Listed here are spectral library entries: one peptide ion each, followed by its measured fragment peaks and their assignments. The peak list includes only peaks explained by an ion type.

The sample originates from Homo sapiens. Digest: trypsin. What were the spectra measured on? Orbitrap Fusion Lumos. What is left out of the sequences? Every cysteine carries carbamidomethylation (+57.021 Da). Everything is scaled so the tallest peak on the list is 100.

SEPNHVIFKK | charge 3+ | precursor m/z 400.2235
110.071 : 42 H immonium
120.081 : 17 F immonium
129.102 : 82 y1-H2O+
130.086 : 25 y1-NH3+
147.113 : 31 y1+
189.087 : 100 a2+
217.082 : 32 b2+
257.197 : 5 y2-H2O+
275.208 : 15 y2+
349.162 : 27 int(PNH)
350.218 : 12 int(HVI)
351.179 : 6 int(NHV)
386.248 : 9 y6++
422.276 : 16 y3+
443.268 : 8 y7++
448.232 : 18 int(PNHV)
483.283 : 10 y8-NH3++
491.794 : 21 y8++
497.285 : 5 int(HVIF)
535.359 : 17 y4+
561.315 : 12 int(PNHVI)
634.427 : 14 y5+
708.382 : 7 int(PNHVIF)
771.483 : 14 y6+
885.526 : 7 y7+
Match confidence: 99%